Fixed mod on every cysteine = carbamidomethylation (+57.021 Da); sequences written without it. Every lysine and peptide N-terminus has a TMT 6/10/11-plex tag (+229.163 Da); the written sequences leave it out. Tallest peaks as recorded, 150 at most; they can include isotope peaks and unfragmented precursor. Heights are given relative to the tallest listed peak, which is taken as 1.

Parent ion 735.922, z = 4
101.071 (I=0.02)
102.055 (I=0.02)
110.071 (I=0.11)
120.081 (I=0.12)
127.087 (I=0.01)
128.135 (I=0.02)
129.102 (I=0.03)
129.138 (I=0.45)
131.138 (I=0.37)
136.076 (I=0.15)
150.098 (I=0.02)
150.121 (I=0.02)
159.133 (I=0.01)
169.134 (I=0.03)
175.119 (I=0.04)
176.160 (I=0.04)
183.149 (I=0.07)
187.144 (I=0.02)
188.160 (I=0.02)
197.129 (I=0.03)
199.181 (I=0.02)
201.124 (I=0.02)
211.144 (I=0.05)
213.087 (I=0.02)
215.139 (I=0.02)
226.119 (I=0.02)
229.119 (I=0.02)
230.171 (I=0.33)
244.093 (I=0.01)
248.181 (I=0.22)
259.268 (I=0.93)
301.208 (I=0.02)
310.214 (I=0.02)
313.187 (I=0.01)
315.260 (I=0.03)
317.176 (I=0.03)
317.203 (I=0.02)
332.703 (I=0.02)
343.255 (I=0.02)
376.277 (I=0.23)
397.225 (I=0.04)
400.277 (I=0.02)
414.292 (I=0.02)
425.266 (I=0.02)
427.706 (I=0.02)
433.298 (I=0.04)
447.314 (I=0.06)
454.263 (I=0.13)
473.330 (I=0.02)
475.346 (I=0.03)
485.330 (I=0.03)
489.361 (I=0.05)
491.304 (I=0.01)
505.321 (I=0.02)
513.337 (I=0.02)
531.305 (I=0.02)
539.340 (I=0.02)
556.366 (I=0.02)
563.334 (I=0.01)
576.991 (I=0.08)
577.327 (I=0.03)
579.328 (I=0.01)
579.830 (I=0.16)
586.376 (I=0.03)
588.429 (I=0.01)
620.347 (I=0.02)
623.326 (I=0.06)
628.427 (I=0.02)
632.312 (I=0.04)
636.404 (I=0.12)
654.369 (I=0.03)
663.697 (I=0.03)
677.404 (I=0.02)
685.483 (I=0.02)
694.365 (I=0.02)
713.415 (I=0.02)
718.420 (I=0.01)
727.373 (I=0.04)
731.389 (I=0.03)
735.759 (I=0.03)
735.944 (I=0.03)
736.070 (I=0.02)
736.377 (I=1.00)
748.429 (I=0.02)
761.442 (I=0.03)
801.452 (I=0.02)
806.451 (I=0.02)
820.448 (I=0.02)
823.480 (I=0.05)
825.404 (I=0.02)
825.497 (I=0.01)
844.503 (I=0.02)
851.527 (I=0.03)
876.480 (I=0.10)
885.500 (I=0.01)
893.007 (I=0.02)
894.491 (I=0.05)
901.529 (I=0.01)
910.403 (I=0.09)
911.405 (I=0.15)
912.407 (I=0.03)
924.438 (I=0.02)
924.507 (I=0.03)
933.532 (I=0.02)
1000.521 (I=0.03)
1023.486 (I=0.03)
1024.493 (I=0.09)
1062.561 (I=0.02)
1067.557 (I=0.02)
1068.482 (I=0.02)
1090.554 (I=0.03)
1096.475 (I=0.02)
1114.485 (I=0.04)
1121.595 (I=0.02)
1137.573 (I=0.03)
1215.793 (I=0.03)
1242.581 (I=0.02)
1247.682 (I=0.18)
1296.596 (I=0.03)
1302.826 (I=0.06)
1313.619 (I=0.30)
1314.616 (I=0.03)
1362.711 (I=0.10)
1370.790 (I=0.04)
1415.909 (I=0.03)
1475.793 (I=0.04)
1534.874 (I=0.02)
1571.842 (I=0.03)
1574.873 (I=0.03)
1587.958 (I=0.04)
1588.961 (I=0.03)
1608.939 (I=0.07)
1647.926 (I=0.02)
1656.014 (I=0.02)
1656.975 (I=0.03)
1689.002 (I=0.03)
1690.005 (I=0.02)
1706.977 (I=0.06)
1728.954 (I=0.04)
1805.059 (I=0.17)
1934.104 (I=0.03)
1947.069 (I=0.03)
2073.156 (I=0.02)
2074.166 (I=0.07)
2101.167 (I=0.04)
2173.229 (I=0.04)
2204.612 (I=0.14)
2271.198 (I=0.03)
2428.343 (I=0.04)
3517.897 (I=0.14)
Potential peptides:
1) SHPIETLEPVIAKEDFIFLQR: almost certain
Formula: C131[13C]8H220N30[15N]2O37
Calculated monoisotopic mass: 2939.6526 Da
Share of listed intensity explained: 24%
Bond coverage: 13 of 20
Taxon: Bacillus subtilis
Order taken from the database: P3-I4, P9-V10, A12-K13, E14-D15, F16-I17, F18-Q20
Fragment annotation: imm Q (101.071); imm E (102.055); imm H (110.071); imm F (120.081); reporter ion (128.135); reporter ion (129.138); reporter ion (131.138); y1 (175.119); whole tag (230.171); b1 (317.203); b4^2 (332.703); b5^2 (397.225); b2 (454.263); y4 (563.334); y10^2 (748.429); y6-NH3 (806.451); y6 (823.480); b6-H2O (876.480); b6 (894.491); y8 (1067.557); y11 (1608.939); y13 (1805.059); y14 (1934.104); b15-NH3 (2101.167)

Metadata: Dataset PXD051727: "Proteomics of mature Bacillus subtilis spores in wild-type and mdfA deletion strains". The sample derives from Bacillus subtilis PY79. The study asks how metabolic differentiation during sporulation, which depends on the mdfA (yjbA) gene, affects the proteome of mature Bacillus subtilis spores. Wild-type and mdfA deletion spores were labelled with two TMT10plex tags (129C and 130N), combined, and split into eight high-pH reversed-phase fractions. Recorded for this sample: strain: PY79; material: mature spores; extract: high pH reversed-phase peptide fraction; fraction: 5. Peptides were produced with trypsin as the protease. MS used: Orbitrap Fusion.